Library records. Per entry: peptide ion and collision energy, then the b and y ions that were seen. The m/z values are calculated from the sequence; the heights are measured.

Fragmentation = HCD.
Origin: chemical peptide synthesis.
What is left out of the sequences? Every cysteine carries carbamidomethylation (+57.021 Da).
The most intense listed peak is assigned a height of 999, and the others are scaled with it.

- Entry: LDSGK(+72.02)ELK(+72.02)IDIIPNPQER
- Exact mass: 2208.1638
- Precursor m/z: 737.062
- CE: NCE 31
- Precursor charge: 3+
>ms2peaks
x=175.119 y=123 <y1>
x=229.118 y=161 <b2>
x=265.140 y=12 <y4²⁺>
x=287.148 y=11 <b5²⁺>
x=304.162 y=22 <y2>
x=316.150 y=12 <b3>
x=370.688 y=102 <y6²⁺>
x=373.172 y=30 <b4>
x=427.230 y=132 <y7²⁺>
x=508.269 y=73 <b8²⁺>
x=529.273 y=184 <y4>
x=541.285 y=7 <y9²⁺>
x=573.288 y=41 <b5>
x=643.316 y=34 <y5>
x=678.866 y=6 <b11²⁺>
x=702.330 y=78 <b6>
x=735.409 y=5 <b12²⁺>
x=740.369 y=999 <y6>
x=754.428 y=8 <y12²⁺>
x=815.415 y=126 <b7>
x=853.453 y=99 <y7>
x=947.518 y=11 <y15²⁺>
x=953.512 y=4 <b16²⁺>
x=966.537 y=55 <y8>
x=1015.531 y=113 <b8>
x=1081.564 y=34 <y9>
x=1128.615 y=38 <b9>
x=1194.648 y=1 <y10>
x=1243.642 y=111 <b10>
x=1356.726 y=10 <b11>
x=1469.810 y=7 <b12>

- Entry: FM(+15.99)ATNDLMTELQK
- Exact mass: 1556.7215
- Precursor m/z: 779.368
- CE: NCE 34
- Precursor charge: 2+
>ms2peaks
x=147.113 y=958 <y1>
x=275.171 y=269 <y2>
x=295.111 y=999 <b2>
x=366.148 y=279 <b3>
x=388.255 y=480 <y3>
x=618.346 y=318 <y5>
x=749.386 y=489 <y6>
x=862.470 y=432 <y7>
x=977.497 y=215 <y8>
x=1091.540 y=401 <y9>
x=1192.588 y=682 <y10>
x=1263.625 y=980 <y11>
x=1283.565 y=447 <b11>

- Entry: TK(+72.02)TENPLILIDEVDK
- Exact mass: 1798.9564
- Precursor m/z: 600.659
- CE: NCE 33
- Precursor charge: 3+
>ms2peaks
x=147.113 y=343 <y1>
x=262.140 y=264 <y2>
x=302.171 y=655 <b2>
x=361.208 y=189 <y3>
x=372.182 y=259 <b6²⁺>
x=403.219 y=140 <b3>
x=490.251 y=176 <y4>
x=532.261 y=129 <b4>
x=605.278 y=315 <y5>
x=646.304 y=999 <b5>
x=718.362 y=288 <y6>
x=743.357 y=162 <b6>
x=831.446 y=459 <y7>
x=856.441 y=134 <b7>
x=944.530 y=441 <y8>

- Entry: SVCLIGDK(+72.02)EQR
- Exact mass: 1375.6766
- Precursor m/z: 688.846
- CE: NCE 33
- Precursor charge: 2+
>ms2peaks
x=175.119 y=122 <y1>
x=187.108 y=94 <b2>
x=303.178 y=91 <y2>
x=432.220 y=57 <y3>
x=459.238 y=28 <y7²⁺>
x=460.222 y=6 <b4>
x=537.760 y=6 <b9²⁺>
x=573.307 y=15 <b5>
x=632.336 y=202 <y4>
x=747.363 y=109 <y5>
x=804.385 y=999 <y6>
x=917.469 y=650 <y7>
x=1030.553 y=254 <y8>

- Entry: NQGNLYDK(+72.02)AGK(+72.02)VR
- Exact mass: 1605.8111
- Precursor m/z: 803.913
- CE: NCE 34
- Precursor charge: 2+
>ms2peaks
x=175.119 y=360 <y1>
x=243.109 y=382 <b2>
x=274.187 y=129 <y2>
x=300.130 y=139 <b3>
x=414.173 y=127 <b4>
x=474.303 y=46 <y3>
x=527.257 y=116 <b5>
x=531.325 y=401 <y4>
x=602.362 y=380 <y5>
x=690.321 y=36 <b6>
x=802.478 y=610 <y6>
x=917.505 y=842 <y7>
x=1080.568 y=999 <y8>
x=1193.652 y=384 <y9>
x=1307.695 y=185 <y10>
x=1364.717 y=804 <y11>